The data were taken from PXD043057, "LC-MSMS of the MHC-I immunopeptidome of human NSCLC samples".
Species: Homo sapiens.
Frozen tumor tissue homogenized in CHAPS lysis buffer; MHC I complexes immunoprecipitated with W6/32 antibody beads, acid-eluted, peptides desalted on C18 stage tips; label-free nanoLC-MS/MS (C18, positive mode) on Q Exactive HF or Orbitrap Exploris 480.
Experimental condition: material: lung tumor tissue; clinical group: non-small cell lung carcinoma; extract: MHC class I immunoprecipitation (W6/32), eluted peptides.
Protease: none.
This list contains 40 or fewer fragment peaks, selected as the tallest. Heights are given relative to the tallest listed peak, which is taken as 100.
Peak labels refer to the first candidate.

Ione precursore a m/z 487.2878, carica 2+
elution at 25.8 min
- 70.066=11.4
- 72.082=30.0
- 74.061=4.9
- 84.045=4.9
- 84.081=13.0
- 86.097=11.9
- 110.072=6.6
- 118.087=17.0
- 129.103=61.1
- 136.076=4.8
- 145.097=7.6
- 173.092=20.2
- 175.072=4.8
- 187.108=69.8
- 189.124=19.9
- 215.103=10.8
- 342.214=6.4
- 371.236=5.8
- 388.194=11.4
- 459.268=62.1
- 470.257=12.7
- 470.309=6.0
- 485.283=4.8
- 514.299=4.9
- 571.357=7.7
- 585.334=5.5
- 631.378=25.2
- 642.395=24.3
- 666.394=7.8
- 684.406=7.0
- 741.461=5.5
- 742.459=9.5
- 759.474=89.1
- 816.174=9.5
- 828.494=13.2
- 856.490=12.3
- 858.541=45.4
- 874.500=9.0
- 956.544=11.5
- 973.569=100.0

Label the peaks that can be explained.
118.09 y1+ +V; 189.12 y2+ +A; 631.38 y6+; 759.47 y7+ +K; 858.54 y8+ +V; 215.10 b2+ +DV; 585.33 b5+ +KNK; 684.41 b6+ +V; 856.49 b8+ +TA; 741.46 y7-H2O+; 666.39 b6-H2O+; 187.11 a2+; 828.49 a8+; 973.57 parent+; 145.10 internal TA-CO; 173.09 internal TA; 342.21 internal VKN; 470.31 internal VKNK; 72.08 V immonium; 74.06 T immonium; 84.08 K-NH3 immonium

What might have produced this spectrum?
{"DVKNKVTAV": "99%"}

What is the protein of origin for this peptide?
Cotranscriptional regulator ARB2A (ARB2A, Q8WUF8), residues 309 to 317.

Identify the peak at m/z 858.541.
Peak m/z 858.541 -> y8+: the last 8 residues (VKNKVTAV), charge 1+.